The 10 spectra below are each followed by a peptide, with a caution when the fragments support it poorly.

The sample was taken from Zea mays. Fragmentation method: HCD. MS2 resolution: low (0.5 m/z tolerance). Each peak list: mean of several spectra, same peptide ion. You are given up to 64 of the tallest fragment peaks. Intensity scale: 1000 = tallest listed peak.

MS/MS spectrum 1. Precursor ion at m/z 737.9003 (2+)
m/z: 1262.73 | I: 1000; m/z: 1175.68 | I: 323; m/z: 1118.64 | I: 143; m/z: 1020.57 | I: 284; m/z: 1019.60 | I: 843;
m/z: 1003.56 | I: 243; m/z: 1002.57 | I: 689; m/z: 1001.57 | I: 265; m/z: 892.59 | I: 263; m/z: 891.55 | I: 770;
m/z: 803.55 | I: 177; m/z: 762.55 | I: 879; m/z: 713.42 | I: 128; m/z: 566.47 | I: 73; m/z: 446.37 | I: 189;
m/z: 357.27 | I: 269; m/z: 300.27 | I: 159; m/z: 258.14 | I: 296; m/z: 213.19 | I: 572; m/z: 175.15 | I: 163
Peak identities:
* 762.55 = y8
* 891.55 = y9 +E
* 446.37 = y9^2
* 1019.60 = y10 +Q
* 1118.64 = y11 +V
* 1175.68 = y12 +G
* 1262.73 = y13 +S
* 213.19 = b2 +VI
* 300.27 = b3 +S
* 357.27 = b4 +G
* 713.42 = b7 +VQE
* 1001.57 = y10-H2O
* 1002.57 = y10-NH3
* 566.47 = b6-H2O
* 892.59 = y9 M+1
* 1003.56 = y10-NH3 M+1
* 1020.57 = y10 M+1
Call: VISGVQEGATGMVVK
Match probability: 0.90
Other possibilities: none in contention
Calculated mass: 1473.7861 Da
Matched intensity: 92%
Order taken from the database: V1-I2, G8-K15

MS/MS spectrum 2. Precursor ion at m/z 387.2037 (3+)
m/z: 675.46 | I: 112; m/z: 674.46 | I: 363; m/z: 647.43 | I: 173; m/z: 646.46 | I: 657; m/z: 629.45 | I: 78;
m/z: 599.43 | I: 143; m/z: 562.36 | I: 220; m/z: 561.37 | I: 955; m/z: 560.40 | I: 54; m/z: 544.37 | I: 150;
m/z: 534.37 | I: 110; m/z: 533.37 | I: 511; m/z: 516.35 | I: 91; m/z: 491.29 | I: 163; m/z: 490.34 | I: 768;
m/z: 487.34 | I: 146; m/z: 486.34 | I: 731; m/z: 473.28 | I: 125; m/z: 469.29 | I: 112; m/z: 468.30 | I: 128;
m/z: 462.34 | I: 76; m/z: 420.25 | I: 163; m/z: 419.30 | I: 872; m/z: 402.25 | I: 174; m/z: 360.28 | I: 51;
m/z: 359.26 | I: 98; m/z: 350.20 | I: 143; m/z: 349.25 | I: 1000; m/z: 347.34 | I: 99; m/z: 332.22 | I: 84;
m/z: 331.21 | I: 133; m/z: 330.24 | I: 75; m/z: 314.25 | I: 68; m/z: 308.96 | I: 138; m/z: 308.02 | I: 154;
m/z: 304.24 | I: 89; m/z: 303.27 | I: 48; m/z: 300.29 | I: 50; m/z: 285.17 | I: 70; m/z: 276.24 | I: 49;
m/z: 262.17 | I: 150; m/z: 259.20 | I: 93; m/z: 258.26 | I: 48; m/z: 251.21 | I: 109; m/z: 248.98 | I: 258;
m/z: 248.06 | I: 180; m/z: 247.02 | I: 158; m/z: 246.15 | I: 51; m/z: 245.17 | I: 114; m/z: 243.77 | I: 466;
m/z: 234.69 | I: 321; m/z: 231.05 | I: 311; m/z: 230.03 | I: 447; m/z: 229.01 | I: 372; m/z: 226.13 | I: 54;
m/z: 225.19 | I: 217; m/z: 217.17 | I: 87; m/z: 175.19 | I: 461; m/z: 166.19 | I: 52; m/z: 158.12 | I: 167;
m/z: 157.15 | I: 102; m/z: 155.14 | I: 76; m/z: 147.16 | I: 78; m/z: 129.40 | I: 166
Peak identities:
* 175.19 = y1 +R
* 262.17 = y2 +S
* 349.25 = y3 +S
* 486.34 = y4 +H
* 243.77 = y4^2
* 599.43 = y5 +L
* 304.24 = b2 +RF
* 419.30 = b3 +D
* 490.34 = b4 +A
* 561.37 = b5 +A
* 674.46 = b6 +L
* 157.15 = y1-H2O
* 245.17 = y2-NH3
* 331.21 = y3-H2O
* 468.30 = y4-H2O
* 402.25 = b3-NH3
* 473.28 = b4-NH3
* 276.24 = a2
* 462.34 = a4
* 350.20 = y3 M+1
* 420.25 = b3 M+1
* 487.34 = y4 M+1
* 491.29 = b4 M+1
* 562.36 = b5 M+1
* 675.46 = b6 M+1
Call: RFDAALHSSR
Match probability: 0.99
Other possibilities: none in contention
Calculated mass: 1158.5894 Da
Matched intensity: 56%
Order taken from the database: R1-F2

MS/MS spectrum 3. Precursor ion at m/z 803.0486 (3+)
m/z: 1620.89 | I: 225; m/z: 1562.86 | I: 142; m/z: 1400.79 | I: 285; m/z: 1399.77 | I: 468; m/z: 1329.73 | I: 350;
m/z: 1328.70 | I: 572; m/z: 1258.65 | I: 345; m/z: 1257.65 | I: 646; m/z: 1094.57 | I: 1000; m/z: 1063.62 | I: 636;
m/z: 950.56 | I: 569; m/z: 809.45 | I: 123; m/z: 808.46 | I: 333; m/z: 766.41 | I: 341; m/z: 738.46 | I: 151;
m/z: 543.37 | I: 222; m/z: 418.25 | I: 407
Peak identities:
* 1094.57 = y10
* 1257.65 = y11 +Y
* 1328.70 = y12 +A
* 1399.77 = y13 +A
* 1562.86 = y14 +Y
* 543.37 = y4-H2O
* 1258.65 = y11 M+1
* 1329.73 = y12 M+1
* 1400.79 = y13 M+1
Call: VATAPGAGYGYAAYGGYQGAEERK
Match probability: 0.60
Other possibilities: none in contention

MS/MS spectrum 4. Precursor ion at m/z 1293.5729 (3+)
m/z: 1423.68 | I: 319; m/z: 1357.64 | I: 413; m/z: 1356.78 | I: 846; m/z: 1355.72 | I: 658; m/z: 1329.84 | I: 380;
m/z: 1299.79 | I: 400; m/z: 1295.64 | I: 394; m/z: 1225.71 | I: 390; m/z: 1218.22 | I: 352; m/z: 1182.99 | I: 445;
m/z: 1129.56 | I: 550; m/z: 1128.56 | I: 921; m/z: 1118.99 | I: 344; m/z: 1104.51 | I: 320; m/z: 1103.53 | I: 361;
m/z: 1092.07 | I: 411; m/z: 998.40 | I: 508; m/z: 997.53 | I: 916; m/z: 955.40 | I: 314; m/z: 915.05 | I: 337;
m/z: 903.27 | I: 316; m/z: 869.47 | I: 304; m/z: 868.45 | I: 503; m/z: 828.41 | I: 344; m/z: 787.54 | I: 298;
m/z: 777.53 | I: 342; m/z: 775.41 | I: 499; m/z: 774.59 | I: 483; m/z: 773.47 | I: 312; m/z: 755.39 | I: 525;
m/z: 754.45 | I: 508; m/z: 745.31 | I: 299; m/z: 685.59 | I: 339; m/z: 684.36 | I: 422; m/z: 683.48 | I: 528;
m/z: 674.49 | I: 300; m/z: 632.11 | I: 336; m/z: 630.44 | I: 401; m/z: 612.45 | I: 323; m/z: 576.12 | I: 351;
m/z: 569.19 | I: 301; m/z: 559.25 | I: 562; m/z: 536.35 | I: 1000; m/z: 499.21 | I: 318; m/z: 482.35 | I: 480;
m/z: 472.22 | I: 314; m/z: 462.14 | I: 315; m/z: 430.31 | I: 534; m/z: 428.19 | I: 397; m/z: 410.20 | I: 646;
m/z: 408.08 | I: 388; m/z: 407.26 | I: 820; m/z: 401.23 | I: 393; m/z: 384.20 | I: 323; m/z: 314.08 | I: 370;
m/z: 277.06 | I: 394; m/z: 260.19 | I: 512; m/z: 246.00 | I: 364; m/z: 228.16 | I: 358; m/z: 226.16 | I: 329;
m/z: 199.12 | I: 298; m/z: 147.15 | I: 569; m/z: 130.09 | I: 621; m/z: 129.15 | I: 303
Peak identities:
* 147.15 = y1 +K
* 260.19 = y2 +I
* 407.26 = y3 +F
* 536.35 = y4 +E
* 683.48 = y5 +F
* 754.45 = y6 +A
* 868.45 = y7 +N
* 997.53 = y8 +E
* 1128.56 = y9 +M
* 1355.72 = y12 +GGL
* 1218.22 = y21^2
* 430.31 = b5
* 630.44 = b7 +SL
* 1103.53 = b11
* 1329.84 = b13 +LI
* 129.15 = y1-H2O
* 228.16 = b3-H2O
* 828.41 = b9-H2O
* 869.47 = y7 M+1
* 998.40 = y8 M+1
* 1104.51 = b11 M+1
* 1129.56 = y9 M+1
Call: TGSLASLSEQELIDC[Carbamidomethyl]DTDENGC[Carbamidomethyl]QGGLMENAFEFIK
Match probability: 0.90
Other possibilities: none in contention
Calculated mass: 3877.6969 Da
Matched intensity: 41%
Order taken from the database: T1-A5, S6-L7, S8-E11, C15-Q23, G24-L26

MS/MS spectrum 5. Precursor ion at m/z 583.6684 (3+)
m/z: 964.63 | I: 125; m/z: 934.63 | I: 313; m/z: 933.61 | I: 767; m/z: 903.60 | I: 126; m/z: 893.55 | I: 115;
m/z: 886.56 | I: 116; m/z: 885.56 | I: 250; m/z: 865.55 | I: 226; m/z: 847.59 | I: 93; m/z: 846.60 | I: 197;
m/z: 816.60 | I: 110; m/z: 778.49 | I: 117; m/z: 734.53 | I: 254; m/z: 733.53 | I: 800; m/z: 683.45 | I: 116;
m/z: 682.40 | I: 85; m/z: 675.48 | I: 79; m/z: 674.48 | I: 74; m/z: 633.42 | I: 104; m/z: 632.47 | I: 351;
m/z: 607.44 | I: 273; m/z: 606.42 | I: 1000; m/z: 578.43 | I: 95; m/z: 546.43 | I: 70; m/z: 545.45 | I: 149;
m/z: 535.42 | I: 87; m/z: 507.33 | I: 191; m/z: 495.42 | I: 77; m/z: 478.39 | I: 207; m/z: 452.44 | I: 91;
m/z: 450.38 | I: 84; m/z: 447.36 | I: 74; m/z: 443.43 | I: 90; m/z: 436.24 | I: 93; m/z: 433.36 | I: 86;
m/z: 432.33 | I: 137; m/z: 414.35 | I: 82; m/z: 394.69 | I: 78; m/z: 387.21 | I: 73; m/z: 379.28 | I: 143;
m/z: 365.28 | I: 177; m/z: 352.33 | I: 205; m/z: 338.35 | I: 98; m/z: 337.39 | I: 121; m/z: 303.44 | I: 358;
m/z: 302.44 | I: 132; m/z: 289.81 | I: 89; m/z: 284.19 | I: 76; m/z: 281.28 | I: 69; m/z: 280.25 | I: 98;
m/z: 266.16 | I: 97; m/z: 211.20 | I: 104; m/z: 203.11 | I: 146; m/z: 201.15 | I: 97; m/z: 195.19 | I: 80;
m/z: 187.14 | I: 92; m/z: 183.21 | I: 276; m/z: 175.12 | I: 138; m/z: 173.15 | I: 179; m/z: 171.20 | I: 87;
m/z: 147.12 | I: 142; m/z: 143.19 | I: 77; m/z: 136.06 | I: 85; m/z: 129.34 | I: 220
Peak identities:
* 147.12 = y1 +K
* 303.44 = y3 +GV
* 432.33 = y4 +E
* 545.45 = y5 +L
* 632.47 = y6 +S
* 733.53 = y7 +T
* 846.60 = y8 +I
* 933.61 = y9 +S
* 171.20 = b2 +VA
* 365.28 = b4 +GH
* 183.21 = b4^2
* 478.39 = b5 +I
* 606.42 = b6 +Q
* 352.33 = b7^2 +P
* 816.60 = b8 +L
* 903.60 = b9 +S
* 452.44 = b9^2
* 414.35 = y4-H2O
* 885.56 = b9-H2O
* 443.43 = b9-H2O^2
* 143.19 = a2
* 450.38 = a5
* 675.48 = a7
* 546.43 = y5 M+1
* 607.44 = b6 M+1
* 633.42 = y6 M+1
* 734.53 = y7 M+1
* 847.59 = y8 M+1
* 886.56 = b9-H2O M+1
* 934.63 = y9 M+1
Call: VAGHIQPLSITSLEGVK
Match probability: 0.99
Other possibilities: none in contention
Calculated mass: 1747.9832 Da
Matched intensity: 65%
Order taken from the database: V1-A2, G3-H4, G15-V16

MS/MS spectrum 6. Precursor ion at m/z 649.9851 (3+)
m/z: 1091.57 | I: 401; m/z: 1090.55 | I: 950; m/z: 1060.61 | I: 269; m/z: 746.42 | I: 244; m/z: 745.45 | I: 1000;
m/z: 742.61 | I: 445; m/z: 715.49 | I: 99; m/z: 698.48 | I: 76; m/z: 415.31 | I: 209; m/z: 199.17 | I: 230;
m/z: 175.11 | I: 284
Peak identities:
* 175.11 = y1 +R
* 745.45 = y6
* 1060.61 = y9 +SDL
* 1090.55 = b9
* 746.42 = y6 M+1
* 1091.57 = b9 M+1
Call: REQPFTESDLEELQAR
Match probability: 0.90
Other possibilities: none in contention
Calculated mass: 1946.9334 Da
Matched intensity: 75%
Order taken from the database: R1-E7, S8-D9, E11-A15

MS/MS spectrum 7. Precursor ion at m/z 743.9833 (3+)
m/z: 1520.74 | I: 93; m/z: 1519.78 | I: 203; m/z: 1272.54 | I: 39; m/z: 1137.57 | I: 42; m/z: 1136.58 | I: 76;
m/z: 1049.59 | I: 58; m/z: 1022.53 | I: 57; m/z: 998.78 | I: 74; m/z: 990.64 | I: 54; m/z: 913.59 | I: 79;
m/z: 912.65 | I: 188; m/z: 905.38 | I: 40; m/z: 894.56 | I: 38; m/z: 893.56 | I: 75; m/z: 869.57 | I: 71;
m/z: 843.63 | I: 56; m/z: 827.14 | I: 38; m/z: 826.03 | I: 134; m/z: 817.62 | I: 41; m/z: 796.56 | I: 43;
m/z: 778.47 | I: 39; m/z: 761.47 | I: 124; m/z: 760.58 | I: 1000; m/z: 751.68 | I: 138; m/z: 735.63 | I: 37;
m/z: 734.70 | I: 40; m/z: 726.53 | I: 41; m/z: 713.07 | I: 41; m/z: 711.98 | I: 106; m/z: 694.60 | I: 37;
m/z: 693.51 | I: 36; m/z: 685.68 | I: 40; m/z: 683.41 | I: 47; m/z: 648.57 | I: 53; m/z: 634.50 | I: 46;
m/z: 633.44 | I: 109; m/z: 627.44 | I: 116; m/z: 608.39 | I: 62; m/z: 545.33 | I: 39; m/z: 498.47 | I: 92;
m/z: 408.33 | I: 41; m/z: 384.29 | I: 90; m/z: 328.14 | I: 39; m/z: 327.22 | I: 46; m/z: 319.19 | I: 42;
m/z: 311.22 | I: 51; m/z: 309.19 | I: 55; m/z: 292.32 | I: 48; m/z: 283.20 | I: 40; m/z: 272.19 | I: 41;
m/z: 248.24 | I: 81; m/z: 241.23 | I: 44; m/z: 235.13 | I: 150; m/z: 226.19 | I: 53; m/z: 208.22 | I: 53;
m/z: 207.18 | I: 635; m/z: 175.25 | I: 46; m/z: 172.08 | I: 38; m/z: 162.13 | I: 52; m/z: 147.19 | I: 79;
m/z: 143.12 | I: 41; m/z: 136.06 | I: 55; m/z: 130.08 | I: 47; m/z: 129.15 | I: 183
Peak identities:
* 147.19 = y1 +K
* 248.24 = y2 +T
* 498.47 = y4 +SY
* 627.44 = y5 +E
* 912.65 = y8 +GID
* 1049.59 = y9 +H
* 1136.58 = y10 +S
* 711.98 = y13^2 +GND
* 1519.78 = y14 +P
* 760.58 = y14^2
* 826.03 = y15^2 +M
* 869.57 = y16^2 +S
* 235.13 = b2 +SF
* 292.32 = b3 +G
* 129.15 = y1-H2O
* 751.68 = y14-H2O^2
* 207.18 = a2
* 136.06 = imm(Y)
* 913.59 = y8 M+1
* 1137.57 = y10 M+1
* 1520.74 = y14 M+1
Call: SFGNSSMPGNDSHGIDESYTK
Match probability: 0.99
Other possibilities: none in contention
Calculated mass: 2228.9280 Da
Matched intensity: 63%
Order taken from the database: S1-F2, N4-S5, G9-D11, G14-D16, S18-Y19

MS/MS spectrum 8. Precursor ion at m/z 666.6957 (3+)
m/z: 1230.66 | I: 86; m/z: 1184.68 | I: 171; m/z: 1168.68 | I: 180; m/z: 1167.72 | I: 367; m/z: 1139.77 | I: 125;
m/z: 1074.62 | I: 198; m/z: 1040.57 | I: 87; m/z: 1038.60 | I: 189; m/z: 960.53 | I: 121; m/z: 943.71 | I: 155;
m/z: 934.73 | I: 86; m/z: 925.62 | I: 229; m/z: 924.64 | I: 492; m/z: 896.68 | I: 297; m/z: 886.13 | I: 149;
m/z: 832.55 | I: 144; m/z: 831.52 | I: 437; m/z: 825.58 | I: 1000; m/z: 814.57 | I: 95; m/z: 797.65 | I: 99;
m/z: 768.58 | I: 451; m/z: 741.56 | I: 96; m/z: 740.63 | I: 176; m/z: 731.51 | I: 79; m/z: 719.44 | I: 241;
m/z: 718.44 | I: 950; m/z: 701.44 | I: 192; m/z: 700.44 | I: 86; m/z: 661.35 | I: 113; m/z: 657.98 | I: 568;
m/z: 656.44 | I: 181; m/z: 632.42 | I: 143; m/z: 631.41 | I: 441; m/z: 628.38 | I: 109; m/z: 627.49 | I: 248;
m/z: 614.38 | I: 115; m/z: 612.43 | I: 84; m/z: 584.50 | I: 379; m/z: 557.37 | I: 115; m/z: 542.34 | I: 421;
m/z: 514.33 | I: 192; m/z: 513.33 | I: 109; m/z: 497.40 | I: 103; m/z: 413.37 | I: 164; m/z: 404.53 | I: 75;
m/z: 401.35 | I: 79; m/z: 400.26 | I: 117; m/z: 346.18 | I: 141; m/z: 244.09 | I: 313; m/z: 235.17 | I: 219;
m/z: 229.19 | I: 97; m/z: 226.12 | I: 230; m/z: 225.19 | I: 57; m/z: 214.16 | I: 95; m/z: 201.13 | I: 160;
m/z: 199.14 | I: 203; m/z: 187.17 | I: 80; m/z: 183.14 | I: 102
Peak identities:
* 631.41 = y6
* 718.44 = y7 +S
* 831.52 = y8 +L
* 960.53 = y9 +E
* 1074.62 = y10 +N
* 1230.66 = y12 +GV
* 214.16 = b2 +RG
* 542.34 = b5 +SQL
* 768.58 = b7 +IL
* 825.58 = b8 +G
* 413.37 = b8^2
* 924.64 = b9 +V
* 1038.60 = b10 +N
* 1167.72 = b11 +E
* 584.50 = b11^2
* 187.17 = y2-NH3
* 557.37 = y5-NH3
* 614.38 = y6-NH3
* 700.44 = y7-H2O
* 701.44 = y7-NH3
* 404.53 = b8-H2O^2
* 627.49 = a6
* 632.42 = y6 M+1
* 719.44 = y7 M+1
* 832.55 = y8 M+1
* 925.62 = b9 M+1
* 1168.68 = b11 M+1
Call: RGSQLILGVNELSGQQNGK
Match probability: 0.99
Other possibilities: none in contention
Calculated mass: 1997.0654 Da
Matched intensity: 61%
Order taken from the database: R1-G2, S3-L5, G14-K19

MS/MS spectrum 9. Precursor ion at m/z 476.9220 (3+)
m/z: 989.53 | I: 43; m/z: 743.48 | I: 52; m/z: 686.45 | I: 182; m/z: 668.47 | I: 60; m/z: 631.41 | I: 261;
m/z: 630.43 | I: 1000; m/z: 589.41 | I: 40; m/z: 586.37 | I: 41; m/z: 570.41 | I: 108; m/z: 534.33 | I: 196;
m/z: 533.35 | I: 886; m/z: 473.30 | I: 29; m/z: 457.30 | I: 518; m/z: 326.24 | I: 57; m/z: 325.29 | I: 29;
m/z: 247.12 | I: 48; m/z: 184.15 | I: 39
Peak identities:
* 533.35 = y5
* 630.43 = y6 +P
* 743.48 = y7 +L
* 989.53 = y9 +MD
* 686.45 = b6
* 668.47 = b6-H2O
* 534.33 = y5 M+1
* 631.41 = y6 M+1
Call: TKPLMDLPGATER
Match probability: 0.90
Other possibilities: none in contention
Calculated mass: 1427.7442 Da
Matched intensity: 75%
Order taken from the database: T1-L4, M5-D6, G9-R13

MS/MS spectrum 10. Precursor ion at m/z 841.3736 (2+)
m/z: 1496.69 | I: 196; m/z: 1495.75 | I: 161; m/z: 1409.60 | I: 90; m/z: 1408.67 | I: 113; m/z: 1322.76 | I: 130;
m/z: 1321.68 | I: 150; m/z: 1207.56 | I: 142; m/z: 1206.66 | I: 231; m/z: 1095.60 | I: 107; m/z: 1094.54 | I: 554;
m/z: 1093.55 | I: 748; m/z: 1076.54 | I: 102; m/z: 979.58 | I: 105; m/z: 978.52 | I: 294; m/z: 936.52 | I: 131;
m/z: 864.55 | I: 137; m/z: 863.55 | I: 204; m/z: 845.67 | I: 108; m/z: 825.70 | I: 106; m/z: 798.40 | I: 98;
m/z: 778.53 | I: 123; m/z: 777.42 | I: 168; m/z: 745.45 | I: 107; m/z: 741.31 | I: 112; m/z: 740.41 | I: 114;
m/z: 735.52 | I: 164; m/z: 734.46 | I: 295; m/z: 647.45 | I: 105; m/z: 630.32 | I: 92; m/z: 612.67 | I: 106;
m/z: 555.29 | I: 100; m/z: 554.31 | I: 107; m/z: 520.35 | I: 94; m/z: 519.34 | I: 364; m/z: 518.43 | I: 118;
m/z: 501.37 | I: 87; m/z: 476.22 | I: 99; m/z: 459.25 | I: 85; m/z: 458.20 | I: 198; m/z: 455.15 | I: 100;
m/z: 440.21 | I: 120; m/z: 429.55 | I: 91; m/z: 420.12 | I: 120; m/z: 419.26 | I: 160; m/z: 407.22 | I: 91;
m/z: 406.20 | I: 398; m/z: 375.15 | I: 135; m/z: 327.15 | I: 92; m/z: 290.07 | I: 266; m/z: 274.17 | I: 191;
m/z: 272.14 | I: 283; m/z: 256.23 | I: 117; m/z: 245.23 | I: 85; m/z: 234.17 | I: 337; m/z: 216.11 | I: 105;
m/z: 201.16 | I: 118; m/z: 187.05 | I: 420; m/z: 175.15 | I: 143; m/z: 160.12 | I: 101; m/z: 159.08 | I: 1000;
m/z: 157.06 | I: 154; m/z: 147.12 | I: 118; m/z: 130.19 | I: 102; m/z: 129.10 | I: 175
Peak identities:
* 147.12 = y1 +K
* 234.17 = y2 +S
* 406.20 = y4 +GD
* 519.34 = y5 +L
* 647.45 = y6 +Q
* 734.46 = y7 +S
* 863.55 = y8 +E
* 978.52 = y9 +D
* 1093.55 = y10 +D
* 1206.66 = y11 +I
* 1321.68 = y12 +D
* 1408.67 = y13 +S
* 1495.75 = y14 +S
* 187.05 = b2 +SV
* 274.17 = b3 +S
* 476.22 = b5 +SD
* 129.10 = y1-H2O
* 501.37 = y5-H2O
* 1076.54 = y10-NH3
* 256.23 = b3-H2O
* 458.20 = b5-H2O
* 159.08 = a2
* 407.22 = y4 M+1
* 520.35 = y5 M+1
* 735.52 = y7 M+1
* 864.55 = y8 M+1
* 979.58 = y9 M+1
* 1094.54 = y10 M+1
* 1207.56 = y11 M+1
* 1322.76 = y12 M+1
* 1409.60 = y13 M+1
Call: SVSSDIDDESQLGDSK
Match probability: 0.99
Other possibilities: none in contention
Calculated mass: 1680.7326 Da
Matched intensity: 64%
Order taken from the database: S1-V2, G13-D14